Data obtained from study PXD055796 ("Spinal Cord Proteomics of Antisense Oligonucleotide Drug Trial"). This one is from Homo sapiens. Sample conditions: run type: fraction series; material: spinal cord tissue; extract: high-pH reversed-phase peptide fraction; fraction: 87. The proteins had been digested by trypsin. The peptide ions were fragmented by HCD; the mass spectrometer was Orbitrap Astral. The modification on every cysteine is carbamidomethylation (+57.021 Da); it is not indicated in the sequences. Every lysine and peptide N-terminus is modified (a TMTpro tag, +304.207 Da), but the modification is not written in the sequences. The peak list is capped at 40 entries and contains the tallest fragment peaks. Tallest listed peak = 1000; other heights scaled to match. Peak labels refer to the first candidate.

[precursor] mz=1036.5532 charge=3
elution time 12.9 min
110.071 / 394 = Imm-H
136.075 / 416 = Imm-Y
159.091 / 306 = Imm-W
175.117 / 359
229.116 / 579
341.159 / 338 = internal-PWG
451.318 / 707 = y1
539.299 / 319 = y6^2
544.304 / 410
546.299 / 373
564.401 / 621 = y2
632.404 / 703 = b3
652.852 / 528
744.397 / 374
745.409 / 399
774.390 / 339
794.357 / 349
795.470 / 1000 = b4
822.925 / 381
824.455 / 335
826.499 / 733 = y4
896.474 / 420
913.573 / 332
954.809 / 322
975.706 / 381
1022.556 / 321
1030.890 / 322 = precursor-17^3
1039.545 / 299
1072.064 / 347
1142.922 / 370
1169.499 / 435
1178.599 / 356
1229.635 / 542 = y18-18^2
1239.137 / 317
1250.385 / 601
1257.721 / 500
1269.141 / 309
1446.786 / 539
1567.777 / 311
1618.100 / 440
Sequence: GR[+0.9840]LYPWGVVEVENPEHNDFLK
How sure: possible, 40%
Competing matches: something else (possible, 60%)
Measured neutral mass: 3106.638 Da